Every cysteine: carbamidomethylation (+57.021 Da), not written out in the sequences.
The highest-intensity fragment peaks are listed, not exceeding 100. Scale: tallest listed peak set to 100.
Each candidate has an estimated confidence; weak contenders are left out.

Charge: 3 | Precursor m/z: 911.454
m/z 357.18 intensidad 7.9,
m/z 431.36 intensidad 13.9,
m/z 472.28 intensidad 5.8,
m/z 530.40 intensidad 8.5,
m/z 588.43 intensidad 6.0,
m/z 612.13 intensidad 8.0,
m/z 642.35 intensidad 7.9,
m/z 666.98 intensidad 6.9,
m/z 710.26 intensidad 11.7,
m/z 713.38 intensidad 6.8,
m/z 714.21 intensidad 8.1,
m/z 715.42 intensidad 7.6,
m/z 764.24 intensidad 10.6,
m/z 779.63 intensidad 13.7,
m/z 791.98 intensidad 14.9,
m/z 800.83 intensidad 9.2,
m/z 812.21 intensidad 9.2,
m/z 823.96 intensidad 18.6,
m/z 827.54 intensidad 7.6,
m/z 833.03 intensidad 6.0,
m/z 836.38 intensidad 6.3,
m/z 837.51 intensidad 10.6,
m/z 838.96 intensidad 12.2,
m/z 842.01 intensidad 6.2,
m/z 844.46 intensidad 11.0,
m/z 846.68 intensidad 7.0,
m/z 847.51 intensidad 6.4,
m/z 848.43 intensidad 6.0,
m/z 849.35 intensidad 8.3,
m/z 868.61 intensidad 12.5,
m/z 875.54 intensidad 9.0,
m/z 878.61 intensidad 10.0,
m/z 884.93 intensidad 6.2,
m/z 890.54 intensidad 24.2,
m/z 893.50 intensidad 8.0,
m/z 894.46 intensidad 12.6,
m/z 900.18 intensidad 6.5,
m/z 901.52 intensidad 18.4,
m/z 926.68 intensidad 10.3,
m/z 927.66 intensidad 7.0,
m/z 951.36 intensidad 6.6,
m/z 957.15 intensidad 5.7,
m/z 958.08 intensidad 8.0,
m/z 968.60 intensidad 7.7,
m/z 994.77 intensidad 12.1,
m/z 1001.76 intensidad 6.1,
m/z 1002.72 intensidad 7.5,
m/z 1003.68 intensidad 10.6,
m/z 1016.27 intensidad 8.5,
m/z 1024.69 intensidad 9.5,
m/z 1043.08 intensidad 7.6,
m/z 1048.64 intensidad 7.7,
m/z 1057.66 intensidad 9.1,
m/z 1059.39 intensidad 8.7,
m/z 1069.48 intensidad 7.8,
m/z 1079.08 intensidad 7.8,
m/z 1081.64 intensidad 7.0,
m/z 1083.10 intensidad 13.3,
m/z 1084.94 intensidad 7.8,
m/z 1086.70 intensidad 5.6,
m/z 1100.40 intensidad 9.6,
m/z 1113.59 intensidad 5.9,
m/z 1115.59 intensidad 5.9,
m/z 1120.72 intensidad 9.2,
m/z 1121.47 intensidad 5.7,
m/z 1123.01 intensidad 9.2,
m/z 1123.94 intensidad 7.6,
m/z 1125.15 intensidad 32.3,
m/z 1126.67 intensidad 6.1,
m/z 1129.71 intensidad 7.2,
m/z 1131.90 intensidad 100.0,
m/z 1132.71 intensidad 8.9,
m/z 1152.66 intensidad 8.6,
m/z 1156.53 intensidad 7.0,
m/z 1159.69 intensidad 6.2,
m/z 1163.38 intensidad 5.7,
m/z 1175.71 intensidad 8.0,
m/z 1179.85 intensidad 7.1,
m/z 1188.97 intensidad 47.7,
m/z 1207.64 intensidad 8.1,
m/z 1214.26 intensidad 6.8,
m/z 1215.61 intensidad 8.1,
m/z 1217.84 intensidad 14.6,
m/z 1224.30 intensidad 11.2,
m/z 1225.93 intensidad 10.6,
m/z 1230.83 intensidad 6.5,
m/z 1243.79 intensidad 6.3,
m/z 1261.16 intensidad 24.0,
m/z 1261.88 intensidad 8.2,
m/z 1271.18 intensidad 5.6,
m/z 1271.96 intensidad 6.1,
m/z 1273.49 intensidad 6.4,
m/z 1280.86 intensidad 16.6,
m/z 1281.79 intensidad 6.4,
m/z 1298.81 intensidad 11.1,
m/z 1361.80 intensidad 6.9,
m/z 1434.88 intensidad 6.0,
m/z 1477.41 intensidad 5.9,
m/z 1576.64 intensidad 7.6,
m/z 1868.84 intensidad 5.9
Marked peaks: y4 at 431.36, y5 at 530.40, y8 at 844.46, y9 at 901.52, y10 at 1002.72, y14 at 1434.88, y16 2+ at 823.96, y20 2+ at 1083.10, y21 2+ at 1131.90, y22 2+ at 1188.97, y23 2+ at 1224.30, y24 2+ at 1280.86, b3 at 357.18, b9 at 1086.70, b11 at 1298.81, b14 2+ at 800.83, y8-NH3 at 827.54, y11-H2O at 1115.59, b9-NH3 at 1069.48, b19-H2O 2+ at 1057.66
Candidate peptides:
1. [Carbamyl]-EIANPEEIFLVVDSMTGQDAVNVAK (prob. 0.80)
Precursor neutral mass: 2731.340 Da

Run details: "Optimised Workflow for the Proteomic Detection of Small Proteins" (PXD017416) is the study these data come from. The material is from Bacillus subtilis subsp. subtilis str. 168. Conditions of this sample: strain: 168 trp+; material: cells; extract: Lys-C digest; method: LTQ Orbitrap Elite, CID. Fragmentation was done with CID. Low-resolution MS/MS; allow 0.5 m/z on fragment masses.